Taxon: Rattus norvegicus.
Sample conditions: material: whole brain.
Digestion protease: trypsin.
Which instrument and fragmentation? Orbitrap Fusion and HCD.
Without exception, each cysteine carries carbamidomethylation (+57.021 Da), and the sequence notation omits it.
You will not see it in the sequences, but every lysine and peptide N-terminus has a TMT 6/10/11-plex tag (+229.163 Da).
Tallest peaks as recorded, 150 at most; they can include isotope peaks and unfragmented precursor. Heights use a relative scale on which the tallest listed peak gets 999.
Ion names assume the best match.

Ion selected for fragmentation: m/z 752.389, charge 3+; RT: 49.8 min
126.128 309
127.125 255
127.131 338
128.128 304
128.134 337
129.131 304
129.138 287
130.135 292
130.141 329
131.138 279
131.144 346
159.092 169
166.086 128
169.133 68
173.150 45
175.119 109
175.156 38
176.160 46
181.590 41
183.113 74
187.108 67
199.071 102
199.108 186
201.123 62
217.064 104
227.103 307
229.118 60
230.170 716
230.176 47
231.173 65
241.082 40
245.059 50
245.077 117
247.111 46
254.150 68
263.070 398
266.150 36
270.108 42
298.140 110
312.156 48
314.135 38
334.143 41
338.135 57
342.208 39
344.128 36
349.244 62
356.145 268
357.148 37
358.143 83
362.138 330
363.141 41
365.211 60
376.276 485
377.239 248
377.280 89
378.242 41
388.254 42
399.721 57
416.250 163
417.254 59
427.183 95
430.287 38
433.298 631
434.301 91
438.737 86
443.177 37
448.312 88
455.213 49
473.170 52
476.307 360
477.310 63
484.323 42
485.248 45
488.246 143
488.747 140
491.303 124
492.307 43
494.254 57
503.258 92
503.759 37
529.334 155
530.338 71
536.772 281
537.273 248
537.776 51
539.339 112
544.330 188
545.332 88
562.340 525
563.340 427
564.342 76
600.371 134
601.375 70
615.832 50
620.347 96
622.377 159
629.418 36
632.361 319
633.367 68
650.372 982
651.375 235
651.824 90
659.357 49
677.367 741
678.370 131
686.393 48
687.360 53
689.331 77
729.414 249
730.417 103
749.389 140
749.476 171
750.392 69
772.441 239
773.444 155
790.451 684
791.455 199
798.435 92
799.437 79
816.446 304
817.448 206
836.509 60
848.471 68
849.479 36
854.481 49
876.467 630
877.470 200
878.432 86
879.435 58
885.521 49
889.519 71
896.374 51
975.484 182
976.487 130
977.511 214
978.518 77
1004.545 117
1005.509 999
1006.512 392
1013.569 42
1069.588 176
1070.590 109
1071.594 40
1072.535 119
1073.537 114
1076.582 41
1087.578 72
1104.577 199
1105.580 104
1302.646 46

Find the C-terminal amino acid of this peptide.
Lysine, K.

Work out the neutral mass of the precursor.
2254.145 Da [(m/z − 1.00728) × 3].

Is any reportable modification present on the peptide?
Yes, it carries oxidation on M9.

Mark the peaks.
b7 = 1005.509, b4 = 650.372, y4 = 677.367, cleaved tag = 230.170, y5 = 790.451, y2 = 433.298, b6 = 876.467, y3 = 562.340, y1 = 376.276, internal-M[Oxidation]D = 263.070, b7 M+1 = 1006.512, b2 = 476.307, tag reporter = 131.144, tag reporter = 127.131, tag reporter = 128.134, internal-VM[Oxidation]D = 362.138, tag reporter = 130.141, b4-H2O = 632.361, tag reporter = 126.128, internal-PE = 227.103, tag reporter = 128.128, tag reporter = 129.131, tag reporter = 130.135, tag reporter = 129.138, tag reporter = 131.138, internal-PEE = 356.145, tag reporter = 127.125, b5-H2O = 729.414, b1 = 377.239, y5-H2O = 772.441, b4 M+1 = 651.375, a7 = 977.511, b6 M+1 = 877.470, b8 = 1104.577, y5 M+1 = 791.455, y3-H2O = 544.330, internal-PE-CO = 199.108, a4 = 622.377, y5-H2O M+1 = 773.444, y4 M+1 = 678.370, internal-DE = 245.077, y7 = 1004.545, b8 M+1 = 1105.580, b5-H2O M+1 = 730.417, y2 M+1 = 434.301, y1 M+1 = 377.280, y3-H2O M+1 = 545.332, a2 = 448.312, a7 M+1 = 978.518, y8-CH4SO = 1087.578, y6 = 889.519, b4-H2O M+1 = 633.367, a6 = 848.471, internal-VS = 187.108, cleaved tag M+1 = 231.173, b2 M+1 = 477.310, internal-EV-CO = 201.123, a1 = 349.244, internal-EV = 229.118, internal-PEE-H2O = 338.135, y4-H2O = 659.357, internal-PEEV = 455.213, b10-CH4SO = 1302.646, internal-VM[Oxidation] = 247.111, internal-VM[Oxidation]D M+1 = 363.141, b1 M+1 = 378.242, a8 = 1076.582, internal-SPE = 314.135, internal-SPEE = 443.177, internal-PEE M+1 = 357.148, a6 M+1 = 849.479

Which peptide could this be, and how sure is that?
FVSSPEEVM[Oxidation]DVIDEGK (99%)
Further peaks fit a co-eluting peptide: WLAESPVGLPPEEEDK (3+, m/z 752.07): y2 = 491.303, b2 = 529.334, b3 = 600.371, y3 = 620.347, y4 = 749.389, b5 = 816.446, y5 = 878.432, y6 = 975.484, b8 = 1069.588, y7 = 1072.535